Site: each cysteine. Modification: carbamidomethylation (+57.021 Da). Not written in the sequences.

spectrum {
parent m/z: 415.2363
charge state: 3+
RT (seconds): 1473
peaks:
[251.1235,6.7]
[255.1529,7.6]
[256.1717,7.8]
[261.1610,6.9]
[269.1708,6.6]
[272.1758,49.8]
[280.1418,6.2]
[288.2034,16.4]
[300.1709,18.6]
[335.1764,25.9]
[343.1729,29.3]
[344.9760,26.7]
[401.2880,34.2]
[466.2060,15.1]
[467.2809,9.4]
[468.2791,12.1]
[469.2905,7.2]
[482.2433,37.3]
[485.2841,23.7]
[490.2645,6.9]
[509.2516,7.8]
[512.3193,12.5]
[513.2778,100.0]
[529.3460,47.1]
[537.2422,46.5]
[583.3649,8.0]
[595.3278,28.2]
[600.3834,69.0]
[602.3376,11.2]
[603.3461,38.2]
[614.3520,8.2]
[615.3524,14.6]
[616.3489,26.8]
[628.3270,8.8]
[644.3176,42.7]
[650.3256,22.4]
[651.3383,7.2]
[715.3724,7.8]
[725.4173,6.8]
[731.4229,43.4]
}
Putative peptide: RADAVMAQLLR - 70%; or RADAVMAQLIR - 30%
Measured neutral mass: 1242.687 Da
Fragment ions, assuming the first:
- y2, 288.2034
- b3, 343.1729
- y3, 401.2880
- a5, 485.2841
- y4-NH3, 512.3193
- b5, 513.2778
- y4, 529.3460
- y5, 600.3834
- b6, 644.3176
- y6, 731.4229
Probable co-eluting peptide: AHAGEALLFMGK [z=3] - b3 280.1418, y3 335.1764, b5 466.2060, y4 482.2433, b6 537.2422, y5 595.3278, b7 650.3256

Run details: The sample material stems from Myxococcus xanthus DK 1622. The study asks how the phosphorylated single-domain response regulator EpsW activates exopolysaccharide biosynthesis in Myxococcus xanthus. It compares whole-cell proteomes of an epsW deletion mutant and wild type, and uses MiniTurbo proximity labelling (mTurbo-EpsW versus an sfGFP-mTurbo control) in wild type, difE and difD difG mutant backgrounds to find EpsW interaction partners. Sample conditions: strain: DK1622 background; material: cells. Protein digestion was performed with trypsin. The mass spectrometer used was Orbitrap Exploris 480, with HCD as the fragmentation method.